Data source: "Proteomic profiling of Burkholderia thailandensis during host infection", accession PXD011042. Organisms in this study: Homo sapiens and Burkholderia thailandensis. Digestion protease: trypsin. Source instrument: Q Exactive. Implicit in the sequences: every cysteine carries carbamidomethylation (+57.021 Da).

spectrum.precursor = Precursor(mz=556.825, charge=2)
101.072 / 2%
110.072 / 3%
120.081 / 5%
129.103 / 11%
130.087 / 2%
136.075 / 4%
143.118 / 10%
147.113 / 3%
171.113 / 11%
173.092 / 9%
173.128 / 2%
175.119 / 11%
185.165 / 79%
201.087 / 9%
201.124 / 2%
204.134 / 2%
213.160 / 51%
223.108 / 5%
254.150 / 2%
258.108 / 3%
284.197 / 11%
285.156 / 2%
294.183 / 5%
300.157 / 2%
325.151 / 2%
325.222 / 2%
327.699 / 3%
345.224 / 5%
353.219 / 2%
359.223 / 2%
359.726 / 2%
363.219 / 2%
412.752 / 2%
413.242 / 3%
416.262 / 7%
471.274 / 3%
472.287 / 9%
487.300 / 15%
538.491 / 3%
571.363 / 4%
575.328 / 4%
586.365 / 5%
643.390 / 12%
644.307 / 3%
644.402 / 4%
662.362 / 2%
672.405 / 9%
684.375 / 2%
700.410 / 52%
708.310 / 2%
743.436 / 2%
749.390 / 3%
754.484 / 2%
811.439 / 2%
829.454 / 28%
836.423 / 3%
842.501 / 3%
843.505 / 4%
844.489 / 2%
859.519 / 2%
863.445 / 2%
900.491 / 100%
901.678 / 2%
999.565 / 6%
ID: IVAEGGVAAGIR (prob. 0.99)
Mods: none
Elemental formula: C48H85N15O15
Matched intensity: 77%
Protein: Alanine--tRNA ligase (alaS, Q2SV73)
Residues: 681-692
Species: Burkholderia thailandensis
Precursor neutral mass: 1111.635 Da
Order taken from the database: G10-I11
Annotation: 175.119 -> y(1); 345.224 -> y(3); 416.262 -> y(4); 487.300 -> y(5); 586.365 -> y(6); 643.390 -> y(7); 700.410 -> y(8); 829.454 -> y(9); 900.491 -> y(10); 999.565 -> y(11); 213.160 -> b(2); 284.197 -> b(3); 413.242 -> b(4); 811.439 -> y(9)-H2O; 185.165 -> a(2); 143.118 -> int(VA-CO); 171.113 -> int(VA); 173.092 -> int(AE-CO); 201.087 -> int(AE); 258.108 -> int(AEG); 285.156 -> int(GGVA); 300.157 -> int(VAE)